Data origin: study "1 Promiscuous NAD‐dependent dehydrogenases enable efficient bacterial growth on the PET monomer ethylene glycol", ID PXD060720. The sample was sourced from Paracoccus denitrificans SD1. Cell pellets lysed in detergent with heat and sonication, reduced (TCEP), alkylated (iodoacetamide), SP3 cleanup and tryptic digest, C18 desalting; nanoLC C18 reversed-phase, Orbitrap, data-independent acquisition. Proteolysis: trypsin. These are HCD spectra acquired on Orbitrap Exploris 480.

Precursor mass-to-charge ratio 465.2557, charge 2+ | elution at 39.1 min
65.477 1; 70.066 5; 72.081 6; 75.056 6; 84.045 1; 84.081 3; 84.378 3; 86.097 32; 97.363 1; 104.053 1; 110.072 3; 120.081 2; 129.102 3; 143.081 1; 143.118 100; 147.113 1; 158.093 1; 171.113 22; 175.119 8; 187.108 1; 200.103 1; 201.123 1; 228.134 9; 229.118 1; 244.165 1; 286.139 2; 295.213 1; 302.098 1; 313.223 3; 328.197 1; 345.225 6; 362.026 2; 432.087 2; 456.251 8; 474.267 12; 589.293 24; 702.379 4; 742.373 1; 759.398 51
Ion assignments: {"175.119": "y1", "345.225": "y3", "474.267": "y4", "589.293": "y5", "702.379": "y6", "759.398": "y7", "171.113": "b2", "228.134": "b3", "158.093": "y1-NH3", "328.197": "y3-NH3", "742.373": "y7-NH3", "143.118": "a2", "201.123": "int(ID-CO)", "229.118": "int(ID)", "286.139": "int(GID)", "302.098": "int(DEG)", "84.045": "Imm-E-H2O", "86.097": "Imm-L/I"}
Putative IDs: {"GIGIDEGLR": "99%"}
Chemical formula: C39H68N12O14; Precursor mass error: -1.0 ppm; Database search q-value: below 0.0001; Source protein: 2-dehydro-3-deoxyphosphooctonate aldolase (kdsA, A1B1E4); Order not shown by the fragments: G1-I2, G7-L8